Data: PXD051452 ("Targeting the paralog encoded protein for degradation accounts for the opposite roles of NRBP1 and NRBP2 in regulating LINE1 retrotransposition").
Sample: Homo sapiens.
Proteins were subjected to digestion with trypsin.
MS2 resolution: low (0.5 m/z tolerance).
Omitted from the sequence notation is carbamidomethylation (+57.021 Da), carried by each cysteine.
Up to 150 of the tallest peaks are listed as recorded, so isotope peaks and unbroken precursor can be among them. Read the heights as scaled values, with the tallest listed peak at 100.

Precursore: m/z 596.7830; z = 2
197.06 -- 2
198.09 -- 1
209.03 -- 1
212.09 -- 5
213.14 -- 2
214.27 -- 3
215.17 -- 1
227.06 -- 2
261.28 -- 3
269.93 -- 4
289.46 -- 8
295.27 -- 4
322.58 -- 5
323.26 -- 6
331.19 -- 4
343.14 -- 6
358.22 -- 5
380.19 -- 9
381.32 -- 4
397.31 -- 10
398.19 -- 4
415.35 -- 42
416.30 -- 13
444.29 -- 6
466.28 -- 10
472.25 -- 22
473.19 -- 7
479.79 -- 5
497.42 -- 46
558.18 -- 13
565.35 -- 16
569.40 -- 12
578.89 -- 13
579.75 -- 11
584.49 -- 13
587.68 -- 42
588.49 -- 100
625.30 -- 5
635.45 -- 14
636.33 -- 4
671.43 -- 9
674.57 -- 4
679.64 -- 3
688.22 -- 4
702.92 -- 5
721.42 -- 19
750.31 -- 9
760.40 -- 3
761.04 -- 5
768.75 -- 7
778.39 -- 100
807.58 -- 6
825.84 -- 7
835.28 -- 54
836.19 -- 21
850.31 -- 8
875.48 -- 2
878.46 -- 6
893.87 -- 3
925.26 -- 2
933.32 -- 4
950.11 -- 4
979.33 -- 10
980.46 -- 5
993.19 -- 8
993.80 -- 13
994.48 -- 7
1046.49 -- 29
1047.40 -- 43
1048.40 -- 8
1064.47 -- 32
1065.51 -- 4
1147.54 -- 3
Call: GREEYE[Methyl]GPNK [0.90]
Formula: C50H77N15O19 | Mass error: -0.5 ppm | Explained intensity: 48% | Backbone bonds with an ion: 8 of 9 | From protein: Splicing factor, proline- and glutamine-rich (SFPQ, P23246) | Position in protein: 694-703 | Neutral mass: 1191.551 Da
Peak identities: 261.28 (y2), 358.22 (y3), 415.35 (y4), 558.18 (y5), 721.42 (y6), 850.31 (y7), 979.33 (y8), 214.27 (b2), 343.14 (b3), 472.25 (b4), 635.45 (b5), 778.39 (b6), 835.28 (b7), 1046.49 (b9), 397.31 (y4-H2O), 197.06 (b2-NH3), 760.40 (b6-H2O), 444.29 (a4), 750.31 (a6), 587.68 (p-H2O++), 416.30 (y4 iso1), 473.19 (b4 iso1), 636.33 (b5 iso1), 836.19 (b7 iso1), 980.46 (y8 iso1)